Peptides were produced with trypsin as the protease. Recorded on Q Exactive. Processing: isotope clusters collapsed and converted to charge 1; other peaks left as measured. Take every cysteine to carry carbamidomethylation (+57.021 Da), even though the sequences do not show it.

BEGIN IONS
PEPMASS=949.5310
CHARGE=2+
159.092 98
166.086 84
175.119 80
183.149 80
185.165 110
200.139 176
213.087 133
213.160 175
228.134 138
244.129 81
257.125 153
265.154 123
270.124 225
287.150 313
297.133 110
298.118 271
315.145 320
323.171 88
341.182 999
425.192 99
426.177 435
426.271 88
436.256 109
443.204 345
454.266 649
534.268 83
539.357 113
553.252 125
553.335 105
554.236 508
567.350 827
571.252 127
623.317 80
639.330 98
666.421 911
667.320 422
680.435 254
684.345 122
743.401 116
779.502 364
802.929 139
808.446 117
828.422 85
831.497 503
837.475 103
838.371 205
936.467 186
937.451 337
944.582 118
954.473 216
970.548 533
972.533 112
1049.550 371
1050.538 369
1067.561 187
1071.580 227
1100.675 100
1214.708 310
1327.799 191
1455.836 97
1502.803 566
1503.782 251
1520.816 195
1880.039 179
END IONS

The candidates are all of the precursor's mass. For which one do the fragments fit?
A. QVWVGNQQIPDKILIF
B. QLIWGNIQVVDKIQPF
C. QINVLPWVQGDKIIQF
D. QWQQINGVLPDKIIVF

Answer: D, QWQQINGVLPDKIIVF.

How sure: confident, 99%
Fragment assignments: y1 = 166.086, y2 = 265.154, y7 = 831.497, y8 = 944.582, y10 = 1100.675, y11 = 1214.708, y12 = 1327.799, b2 = 315.145, b3 = 443.204, b5 = 684.345, b8 = 954.473, b9 = 1067.561, b13 = 1520.816, b2-H2O = 297.133, b2-NH3 = 298.118, b3-H2O = 425.192, b3-NH3 = 426.177, b4-H2O = 553.252, b4-NH3 = 554.236, b5-NH3 = 667.320, b8-H2O = 936.467, b8-NH3 = 937.451, b9-H2O = 1049.550, b9-NH3 = 1050.538, b13-H2O = 1502.803, b13-NH3 = 1503.782, b14-H2O++ = 808.446, a2 = 287.150, int. VL-CO = 185.165, int. IN-CO = 200.139, int. PD = 213.087, int. VL = 213.160, int. IN = 228.134, int. DK = 244.129, int. QQ = 257.125, int. PDK = 341.182, int. LPDK = 454.266, int. PDKII = 567.350, int. PDKIIV = 666.421, imm. W = 159.092